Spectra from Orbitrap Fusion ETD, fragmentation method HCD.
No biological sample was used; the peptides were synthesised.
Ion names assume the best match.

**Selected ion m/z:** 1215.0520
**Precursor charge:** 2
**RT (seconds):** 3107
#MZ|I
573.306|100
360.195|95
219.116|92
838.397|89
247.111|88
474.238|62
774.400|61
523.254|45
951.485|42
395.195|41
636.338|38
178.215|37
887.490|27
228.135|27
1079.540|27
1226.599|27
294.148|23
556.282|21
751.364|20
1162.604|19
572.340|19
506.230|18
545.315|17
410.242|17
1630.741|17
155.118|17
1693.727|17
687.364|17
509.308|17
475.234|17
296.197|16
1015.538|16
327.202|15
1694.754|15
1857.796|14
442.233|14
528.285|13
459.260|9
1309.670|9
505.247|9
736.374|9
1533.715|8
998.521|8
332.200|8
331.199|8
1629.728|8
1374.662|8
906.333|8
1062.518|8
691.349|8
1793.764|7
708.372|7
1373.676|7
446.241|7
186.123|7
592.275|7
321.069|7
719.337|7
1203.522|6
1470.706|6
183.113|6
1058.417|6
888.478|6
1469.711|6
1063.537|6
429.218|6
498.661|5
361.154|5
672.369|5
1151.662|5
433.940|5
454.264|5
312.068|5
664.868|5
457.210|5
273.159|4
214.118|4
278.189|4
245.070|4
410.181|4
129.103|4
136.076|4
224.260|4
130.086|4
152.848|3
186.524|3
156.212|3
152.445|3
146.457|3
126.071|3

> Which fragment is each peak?
y2 at 294.148, y3 at 395.195, y4 at 523.254, y5 at 636.338, y6 at 751.364, y7 at 838.397, y8 at 951.485, y9 at 1079.540, y10 at 1226.599, y11 at 1373.676, y12 at 1533.715, y13 at 1693.727, b2 at 247.111, b3 at 360.195, b4 at 474.238, b5 at 573.306, b6 at 736.374, b14 at 1793.764, y1-H2O at 129.103, y1-NH3 at 130.086, y3-CH4SO at 331.199, y4-CH4SO at 459.260, y4-H2O at 505.247, y4-NH3 at 506.230, y5-CH4SO at 572.340, y6-CH4SO at 687.364, y7-CH4SO at 774.400, y8-CH4SO at 887.490, y9-CH4SO at 1015.538, y9-NH3 at 1062.518, y10-CH4SO at 1162.604, y11-CH4SO at 1309.670, y12-CH4SO at 1469.711, y13-CH4SO at 1629.728, b2-CH4SO at 183.113, b3-CH4SO at 296.197, b4-CH4SO at 410.242, b4-NH3 at 457.210, b5-CH4SO at 509.308, b5-NH3 at 556.282, b6-CH4SO at 672.369, b6-NH3 at 719.337, a2 at 219.116, a3 at 332.200, a4 at 446.241, a5 at 545.315, a6 at 708.372, int(NV-CO) at 186.123, int(NV) at 214.118, int(LN) at 228.135, int(C(cam)C(cam)) at 321.069, int(VLN) at 327.202, immonium Y at 136.076, b4 isotope at 475.234, y9-NH3 isotope at 1063.537, y11 isotope at 1374.662, y12-CH4SO isotope at 1470.706, y13 isotope at 1694.754

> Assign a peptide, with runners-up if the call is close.
M(ox)VLNVYC(cam)C(cam)FFQISDIQTM(ox)K - confident

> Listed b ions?
b2, b3, b4, b5, b6 and b14.

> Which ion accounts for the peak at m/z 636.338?
The ion y5 accounts for m/z 636.338: the last 5 residues (IQTMK), charge 1+.

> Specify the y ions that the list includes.
y2, y3, y4, y5, y6, y7, y8, y9, y10, y11, y12 and y13.

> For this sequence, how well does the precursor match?
Calculated m/z 1215.0540 implies an error of -1.7 ppm.